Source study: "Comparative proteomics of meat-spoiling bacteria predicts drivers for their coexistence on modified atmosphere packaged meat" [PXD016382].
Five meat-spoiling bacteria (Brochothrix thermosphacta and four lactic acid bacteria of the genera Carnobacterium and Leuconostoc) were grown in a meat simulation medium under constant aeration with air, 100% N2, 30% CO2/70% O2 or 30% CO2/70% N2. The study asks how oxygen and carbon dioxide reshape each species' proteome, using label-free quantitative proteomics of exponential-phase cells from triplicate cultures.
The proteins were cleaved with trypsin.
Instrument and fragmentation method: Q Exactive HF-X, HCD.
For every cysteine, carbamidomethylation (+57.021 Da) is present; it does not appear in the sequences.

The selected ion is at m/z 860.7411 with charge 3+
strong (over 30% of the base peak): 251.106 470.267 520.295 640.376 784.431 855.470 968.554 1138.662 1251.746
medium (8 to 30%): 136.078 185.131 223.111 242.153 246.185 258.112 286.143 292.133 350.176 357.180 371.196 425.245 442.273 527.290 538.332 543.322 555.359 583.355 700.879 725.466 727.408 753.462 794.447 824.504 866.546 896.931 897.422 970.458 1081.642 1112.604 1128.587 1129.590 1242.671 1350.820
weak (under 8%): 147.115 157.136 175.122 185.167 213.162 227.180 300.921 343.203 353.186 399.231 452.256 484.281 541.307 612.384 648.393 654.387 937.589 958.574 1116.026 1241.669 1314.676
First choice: SYVYQFGYEESN(+0.98)GYMLKPFTR
Estimated probability: 85%
Lower-ranked matches: something else (15%)
Molecular formula: C120H166N26O36S; Precursor mass error: +13.0 ppm; Cleavages seen: 9 of 20; Measured neutral mass: 2579.201 Da
Identified fragments:
251.106  b2
520.295  y4
223.111  a2
136.078  Y immonium
350.176  b3
970.458  y16²⁺
896.931  y15²⁺
1112.604  y9
648.393  y5
175.122  y1
1116.026  y18²⁺
1314.676  y11